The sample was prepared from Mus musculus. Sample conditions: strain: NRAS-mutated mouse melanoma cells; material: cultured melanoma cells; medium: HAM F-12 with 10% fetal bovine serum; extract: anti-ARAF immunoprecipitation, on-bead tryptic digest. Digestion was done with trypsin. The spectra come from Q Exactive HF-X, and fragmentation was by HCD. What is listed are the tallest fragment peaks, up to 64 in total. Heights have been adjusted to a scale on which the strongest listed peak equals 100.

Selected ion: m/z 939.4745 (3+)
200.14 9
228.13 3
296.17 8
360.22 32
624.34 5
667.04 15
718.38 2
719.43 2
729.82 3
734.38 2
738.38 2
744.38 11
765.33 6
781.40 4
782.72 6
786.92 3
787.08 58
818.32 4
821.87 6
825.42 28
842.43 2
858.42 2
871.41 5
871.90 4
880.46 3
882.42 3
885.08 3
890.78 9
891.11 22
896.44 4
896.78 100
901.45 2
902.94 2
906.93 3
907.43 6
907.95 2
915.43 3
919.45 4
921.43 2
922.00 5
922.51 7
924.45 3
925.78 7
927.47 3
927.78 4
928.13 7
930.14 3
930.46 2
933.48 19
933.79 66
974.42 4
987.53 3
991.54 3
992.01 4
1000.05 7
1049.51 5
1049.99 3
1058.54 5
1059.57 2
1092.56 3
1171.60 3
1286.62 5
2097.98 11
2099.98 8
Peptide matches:
1. NIDDGTSDRPYSHALVAGIDRYPRK, 0.90
Chemical formula: C121H190N38O40
Calculated mass: 2815.4002 Da
Mass error: +0.5 ppm
Share of listed intensity explained: 37%
Bonds covered: 10 of 24
From protein: Large ribosomal subunit protein eL27 (Rpl27, P61358)
Taxon: Mus musculus
Stretches of unproven order: N1-I2, D4-D8, P10-H13, G18-D20, R21-K25
Peak identities:
933.79	precursor-NH3+++
360.22	y5++
825.42	y22+++
2097.98	b20
200.14	a2
922.51	y16++ isotope
1000.05	y17++
765.33	b14++
821.87	b15++
907.43	b17++ isotope
922.00	y16++
871.41	b16++
818.32	b8
974.42	b9
1171.60	y21-NH3++
906.93	b17++
987.53	y8-NH3
729.82	b13++
1092.56	y19-NH3++
991.54	y17-NH3++
228.13	b2
719.43	y5